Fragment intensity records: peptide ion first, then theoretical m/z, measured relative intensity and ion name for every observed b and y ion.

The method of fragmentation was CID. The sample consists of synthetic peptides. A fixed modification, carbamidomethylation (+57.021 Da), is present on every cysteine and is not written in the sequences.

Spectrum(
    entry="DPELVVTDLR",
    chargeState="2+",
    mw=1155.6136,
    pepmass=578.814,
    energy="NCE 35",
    mass_to_charge=np.array([175.119, 213.087, 288.203, 302.177, 342.130, 351.711, 403.230, 408.253, 455.214, 472.774, 504.278, 521.301, 554.282, 603.346, 653.350, 702.414, 754.398, 815.499, 869.425, 944.541, 982.509]),
    I=np.array([1, 5, 8, 1, 35, 1, 17, 3, 56, 3, 49, 4, 80, 100, 29, 92, 14, 20, 5, 5, 4]),
    label=["y1", "b2", "y2", "y5 2+", "b3", "y6 2+", "y3", "y7 2+", "b4", "y8 2+", "y4", "y9 2+", "b5", "y5", "b6", "y6", "b7", "y7", "b8", "y8", "b9"]
)

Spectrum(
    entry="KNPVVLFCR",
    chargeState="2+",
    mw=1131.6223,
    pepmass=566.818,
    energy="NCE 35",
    mass_to_charge=np.array([175.119, 243.145, 298.155, 326.213, 335.150, 340.198, 397.223, 439.266, 445.749, 479.763, 482.218, 502.771, 538.335, 595.302, 651.419, 694.370, 793.439, 798.487, 890.492, 958.518, 1004.535]),
    I=np.array([8, 8, 2, 1, 3, 4, 1, 5, 8, 2, 12, 29, 100, 18, 3, 21, 5, 2, 82, 15, 33]),
    label=["y1", "b2", "y4 2+", "b6 2+", "y2", "b3", "y6 2+", "b4", "y7 2+", "b8 2+", "y3", "y8 2+", "b5", "y4", "b6", "y5", "y6", "b7", "y7", "b8", "y8"]
)

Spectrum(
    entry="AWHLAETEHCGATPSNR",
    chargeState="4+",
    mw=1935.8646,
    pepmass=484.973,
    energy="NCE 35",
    mass_to_charge=np.array([145.085, 175.119, 198.095, 237.127, 254.637, 258.124, 287.651, 289.162, 290.156, 323.169, 354.677, 359.170, 376.194, 395.183, 410.516, 431.521, 431.695, 455.200, 469.722, 473.247, 488.882, 508.267, 514.904, 521.233, 538.251, 550.244, 560.590, 564.746, 574.294, 579.304, 588.258, 615.270, 618.267, 622.616, 645.331, 646.777, 679.791, 682.296, 702.353, 708.346, 715.310, 732.820, 771.852, 781.346, 809.394, 840.381, 938.437, 1128.485, 1363.585]),
    I=np.array([1, 1, 1, 49, 1, 8, 5, 4, 1, 1, 3, 2, 17, 6, 1, 2, 2, 25, 20, 100, 1, 2, 1, 1, 5, 2, 2, 1, 3, 2, 11, 3, 2, 1, 2, 7, 3, 86, 1, 3, 1, 65, 1, 1, 1, 1, 1, 1, 1]),
    label=["y2 2+", "y1", "b3 2+", "y4 2+", "b4 2+", "b2", "y5 2+", "y2", "b5 2+", "y6 2+", "b6 2+", "b9 3+", "y3", "b3", "y11 3+", "b11 3+", "y8 2+", "b12 3+", "b8 2+", "y4", "b13 3+", "b4", "y14 3+", "b14 3+", "b9 2+", "b15 3+", "y15 3+", "y10 2+", "y5", "b5", "b16 3+", "y11 2+", "b10 2+", "y16 3+", "y6", "b11 2+", "y12 2+", "b12 2+", "y7", "b6", "y13 2+", "b13 2+", "y14 2+", "b14 2+", "b7", "y15 2+", "b8", "y10", "b12"]
)

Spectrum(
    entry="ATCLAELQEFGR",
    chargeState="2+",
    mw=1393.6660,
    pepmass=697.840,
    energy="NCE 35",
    mass_to_charge=np.array([232.140, 333.123, 375.201, 379.209, 446.207, 475.241, 508.251, 517.244, 531.783, 611.798, 636.310, 646.286, 662.322, 749.394, 759.371, 878.437, 887.429, 949.474, 1016.472, 1062.558, 1163.540, 1220.562, 1222.589]),
    I=np.array([21, 8, 4, 42, 22, 1, 76, 30, 3, 73, 85, 25, 11, 66, 55, 88, 44, 100, 39, 31, 47, 21, 6]),
    label=["y2", "b3", "y6 2+", "y3", "b4", "y8 2+", "y4", "b5", "y9 2+", "y10 2+", "y5", "b6", "y11 2+", "y6", "b7", "y7", "b8", "y8", "b9", "y9", "b10", "b11", "y10"]
)

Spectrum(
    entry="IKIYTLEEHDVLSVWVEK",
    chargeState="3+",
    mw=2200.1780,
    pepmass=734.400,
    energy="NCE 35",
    mass_to_charge=np.array([242.186, 276.155, 281.155, 310.194, 355.270, 374.205, 375.224, 431.258, 480.282, 518.334, 561.303, 564.308, 606.325, 619.381, 621.822, 660.372, 670.846, 671.356, 727.898, 735.367, 747.404, 771.414, 791.909, 820.948, 842.433, 860.488, 861.508, 923.965, 959.556, 963.522, 980.507, 990.551, 1028.043, 1044.554, 1074.583, 1127.609, 1211.642, 1242.636, 1340.684, 1341.705, 1454.789, 1469.727]),
    I=np.array([5, 1, 1, 1, 6, 2, 2, 1, 1, 2, 6, 2, 4, 6, 9, 4, 4, 20, 4, 1, 8, 1, 5, 3, 10, 10, 6, 40, 7, 7, 100, 1, 4, 4, 5, 1, 1, 1, 1, 1, 1, 1]),
    label=["b2", "y2", "y4 2+", "b5 2+", "b3", "y6 2+", "y3", "b7 2+", "y8 2+", "b4", "y4", "b9 2+", "y10 2+", "b5", "b10 2+", "y5", "y11 2+", "b11 2+", "b12 2+", "y12 2+", "y6", "b13 2+", "y13 2+", "b14 2+", "y14 2+", "y7", "b7", "y15 2+", "y8", "b16 2+", "y16 2+", "b8", "b17 2+", "y17 2+", "y9", "b9", "y10", "b10", "y11", "b11", "b12", "y12"]
)

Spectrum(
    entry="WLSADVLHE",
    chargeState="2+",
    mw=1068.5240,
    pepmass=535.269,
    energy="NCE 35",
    mass_to_charge=np.array([249.140, 285.119, 300.171, 306.653, 342.172, 385.688, 387.203, 398.203, 442.230, 458.240, 461.743, 497.272, 573.267, 612.299, 672.335, 683.336, 770.368, 785.419, 883.452, 922.478]),
    I=np.array([1, 6, 28, 1, 1, 1, 8, 8, 1, 1, 5, 9, 2, 5, 1, 9, 100, 1, 4, 1]),
    label=["y4 2+", "y2", "b2", "y5 2+", "y6 2+", "y7 2+", "b3", "y3", "y8 2+", "b4", "b8 2+", "y4", "b5", "y5", "b6", "y6", "y7", "b7", "y8", "b8"]
)

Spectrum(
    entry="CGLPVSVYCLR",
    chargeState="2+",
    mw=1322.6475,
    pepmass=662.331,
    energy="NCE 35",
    mass_to_charge=np.array([218.059, 288.203, 331.143, 355.686, 399.202, 428.196, 448.234, 497.263, 527.265, 553.805, 582.316, 611.297, 614.297, 710.365, 713.365, 797.397, 876.428, 896.466, 993.519, 1036.459, 1106.603, 1149.543, 1163.624]),
    I=np.array([4, 1, 47, 1, 1, 1, 4, 11, 10, 5, 1, 14, 2, 4, 5, 17, 1, 2, 100, 1, 1, 2, 1]),
    label=["b2", "y2", "b3", "y5 2+", "y6 2+", "b4", "y3", "y8 2+", "b5", "y9 2+", "y10 2+", "y4", "b6", "y5", "b7", "y6", "b8", "y7", "y8", "b9", "y9", "b10", "y10"]
)

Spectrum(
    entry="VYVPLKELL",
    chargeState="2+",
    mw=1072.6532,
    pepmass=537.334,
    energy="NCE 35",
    mass_to_charge=np.array([245.186, 251.665, 263.139, 356.734, 362.207, 374.229, 406.268, 415.245, 459.260, 471.787, 487.800, 502.324, 572.344, 615.408, 700.439, 712.460, 811.529, 829.482, 942.566, 974.592]),
    I=np.array([1, 1, 48, 1, 45, 1, 11, 1, 1, 27, 1, 1, 2, 2, 1, 100, 26, 4, 16, 1]),
    label=["y2", "y4 2+", "b2", "y6 2+", "b3", "y3", "y7 2+", "b7 2+", "b4", "b8 2+", "y8 2+", "y4", "b5", "y5", "b6", "y6", "y7", "b7", "b8", "y8"]
)

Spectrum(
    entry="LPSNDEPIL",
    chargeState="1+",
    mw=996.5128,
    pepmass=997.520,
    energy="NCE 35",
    mass_to_charge=np.array([298.176, 342.239, 412.219, 471.281, 527.246, 586.308, 656.289, 700.351, 753.341, 787.383, 866.425, 884.436]),
    I=np.array([1, 14, 4, 2, 24, 1, 100, 3, 11, 2, 82, 25]),
    label=["b3", "y3", "b4", "y4", "b5", "y5", "b6", "y6", "b7", "y7", "b8", "y8"]
)

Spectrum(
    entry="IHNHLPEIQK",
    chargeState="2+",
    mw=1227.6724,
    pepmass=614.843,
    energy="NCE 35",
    mass_to_charge=np.array([251.150, 275.171, 308.172, 364.221, 365.193, 388.255, 421.219, 432.751, 477.761, 489.772, 502.252, 517.298, 541.791, 558.301, 712.389, 727.435, 841.432, 864.494, 954.516, 978.537, 1082.574, 1115.596]),
    I=np.array([55, 14, 1, 1, 30, 51, 6, 1, 9, 29, 27, 8, 39, 62, 2, 36, 28, 50, 29, 100, 20, 1]),
    label=["b2", "y2", "b5 2+", "y6 2+", "b3", "y3", "b7 2+", "y7 2+", "b8 2+", "y8 2+", "b4", "y4", "b9 2+", "y9 2+", "b6", "y6", "b7", "y7", "b8", "y8", "b9", "y9"]
)

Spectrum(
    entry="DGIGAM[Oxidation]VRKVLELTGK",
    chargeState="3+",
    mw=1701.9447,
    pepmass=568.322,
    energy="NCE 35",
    mass_to_charge=np.array([173.056, 204.134, 274.158, 286.140, 305.182, 343.161, 380.234, 414.198, 418.266, 444.282, 522.287, 522.332, 547.309, 561.234, 643.350, 645.384, 660.302, 660.393, 680.903, 709.413, 750.416, 759.461, 765.955, 778.927, 794.466, 816.403, 887.556, 944.498, 1043.567, 1043.657, 1289.761, 1360.798]),
    I=np.array([1, 1, 1, 4, 1, 1, 1, 1, 3, 1, 5, 5, 34, 1, 1, 5, 7, 7, 12, 100, 2, 4, 9, 2, 2, 1, 1, 1, 1, 1, 1, 1]),
    label=["b2", "y2", "y5 2+", "b3", "y3", "b4", "y7 2+", "b5", "y4", "y8 2+", "b10 2+", "y9 2+", "y5", "b6", "b12 2+", "y11 2+", "b7", "y6", "y12 2+", "y13 2+", "b14 2+", "y7", "y14 2+", "b15 2+", "y15 2+", "b8", "y8", "b9", "b10", "y9", "y11", "y12"]
)

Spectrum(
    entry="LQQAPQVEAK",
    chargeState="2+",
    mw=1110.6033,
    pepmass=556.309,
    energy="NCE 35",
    mass_to_charge=np.array([218.150, 242.150, 287.663, 336.190, 347.193, 370.208, 435.738, 441.246, 446.261, 499.767, 538.298, 574.320, 666.357, 671.372, 742.409, 765.425, 870.468, 894.468, 965.505, 998.527]),
    I=np.array([3, 32, 1, 1, 5, 15, 4, 22, 3, 7, 28, 1, 2, 49, 43, 6, 100, 4, 4, 1]),
    label=["y2", "b2", "y5 2+", "y6 2+", "y3", "b3", "y8 2+", "b4", "y4", "y9 2+", "b5", "y5", "b6", "y6", "y7", "b7", "y8", "b8", "b9", "y9"]
)

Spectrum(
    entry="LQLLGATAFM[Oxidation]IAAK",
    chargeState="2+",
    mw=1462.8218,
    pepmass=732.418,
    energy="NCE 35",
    mass_to_charge=np.array([218.150, 242.150, 289.187, 355.234, 384.210, 402.271, 468.318, 470.252, 498.763, 525.340, 549.307, 555.305, 596.377, 611.847, 675.876, 696.375, 697.424, 767.412, 768.461, 868.460, 915.530, 939.497, 996.518, 1062.565, 1109.602, 1175.649, 1222.686, 1246.686, 1317.724, 1350.745]),
    I=np.array([3, 19, 4, 37, 1, 6, 24, 1, 1, 9, 10, 1, 23, 14, 4, 41, 17, 29, 21, 49, 4, 21, 100, 5, 37, 7, 43, 22, 12, 1]),
    label=["y2", "b2", "y3", "b3", "y7 2+", "y4", "b4", "y9 2+", "y10 2+", "b5", "y5", "y11 2+", "b6", "y12 2+", "y13 2+", "y6", "b7", "y7", "b8", "y8", "b9", "y9", "y10", "b10", "y11", "b11", "y12", "b12", "b13", "y13"]
)

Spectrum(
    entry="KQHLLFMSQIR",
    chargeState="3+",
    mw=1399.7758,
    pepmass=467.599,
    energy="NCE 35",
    mass_to_charge=np.array([175.119, 252.150, 254.156, 257.161, 288.203, 310.698, 384.232, 391.205, 394.220, 416.262, 447.747, 449.752, 493.268, 503.294, 504.289, 507.304, 557.297, 613.839, 620.388, 634.334, 636.848, 767.456, 781.403, 894.487, 898.497, 985.529, 1007.571]),
    I=np.array([39, 5, 7, 1, 41, 82, 80, 38, 22, 27, 30, 100, 21, 92, 25, 25, 20, 16, 25, 64, 46, 6, 58, 5, 2, 1, 1]),
    label=["y1", "y4 2+", "b4 2+", "b2", "y2", "b5 2+", "b6 2+", "y6 2+", "b3", "y3", "y7 2+", "b7 2+", "b8 2+", "y4", "y8 2+", "b4", "b9 2+", "b10 2+", "b5", "y5", "y10 2+", "b6", "y6", "y7", "b7", "b8", "y8"]
)